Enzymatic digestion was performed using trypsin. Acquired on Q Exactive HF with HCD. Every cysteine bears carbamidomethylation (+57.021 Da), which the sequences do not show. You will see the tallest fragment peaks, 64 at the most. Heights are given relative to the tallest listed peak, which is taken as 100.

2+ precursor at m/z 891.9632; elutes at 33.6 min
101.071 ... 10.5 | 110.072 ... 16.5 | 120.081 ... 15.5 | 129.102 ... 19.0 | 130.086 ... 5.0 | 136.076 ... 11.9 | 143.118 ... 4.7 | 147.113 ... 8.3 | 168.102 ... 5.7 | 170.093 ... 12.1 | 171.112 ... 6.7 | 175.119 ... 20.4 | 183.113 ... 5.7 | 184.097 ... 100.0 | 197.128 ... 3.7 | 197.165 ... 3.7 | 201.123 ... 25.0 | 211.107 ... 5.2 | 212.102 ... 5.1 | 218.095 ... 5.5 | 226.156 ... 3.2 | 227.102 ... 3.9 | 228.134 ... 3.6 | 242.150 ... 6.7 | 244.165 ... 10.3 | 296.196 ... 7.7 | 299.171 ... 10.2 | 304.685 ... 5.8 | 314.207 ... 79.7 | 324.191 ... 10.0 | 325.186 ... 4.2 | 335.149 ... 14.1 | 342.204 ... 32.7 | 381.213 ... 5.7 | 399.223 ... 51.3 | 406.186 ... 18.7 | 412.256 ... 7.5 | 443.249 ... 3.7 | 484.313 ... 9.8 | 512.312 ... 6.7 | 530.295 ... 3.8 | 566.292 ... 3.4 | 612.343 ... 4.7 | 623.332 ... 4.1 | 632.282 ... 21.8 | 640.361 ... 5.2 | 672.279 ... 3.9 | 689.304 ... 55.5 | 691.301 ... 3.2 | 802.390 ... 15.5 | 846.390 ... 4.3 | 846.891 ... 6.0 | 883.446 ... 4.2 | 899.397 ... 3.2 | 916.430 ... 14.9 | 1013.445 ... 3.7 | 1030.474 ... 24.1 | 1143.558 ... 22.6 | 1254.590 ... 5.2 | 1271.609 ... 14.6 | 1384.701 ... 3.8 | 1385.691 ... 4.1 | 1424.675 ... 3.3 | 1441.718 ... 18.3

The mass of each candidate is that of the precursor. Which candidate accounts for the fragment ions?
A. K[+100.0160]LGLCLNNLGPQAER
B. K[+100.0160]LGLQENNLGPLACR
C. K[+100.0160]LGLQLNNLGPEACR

K[+100.0160]LGLQLNNLGPEACR, option C. b and y ions matched to peaks: 7 for A, 12 for B and 16 for C.

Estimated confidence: 99%
Identified fragments:
101.071	immonium Q
143.118	int(LG-CO)
171.112	int(LG)
175.119	y1
201.123	a1
227.102	int(PE)
228.134	int(LN)
242.150	int(LQ)
299.171	int(GLQ)
314.207	a2
324.191	b2-H2O
335.149	y2
342.204	b2
381.213	b3-H2O
399.223	b3
406.186	y3
412.256	int(LGLQ)
484.313	a4
512.312	b4
632.282	y5
640.361	b5
672.279	y6-NH3
689.304	y6
802.390	y7
883.446	prec-NH3++
899.397	y8-NH3
916.430	y8
1013.445	y9-NH3
1030.474	y9
1143.558	y10
1254.590	y11-NH3
1271.609	y11
1384.701	y12
1441.718	y13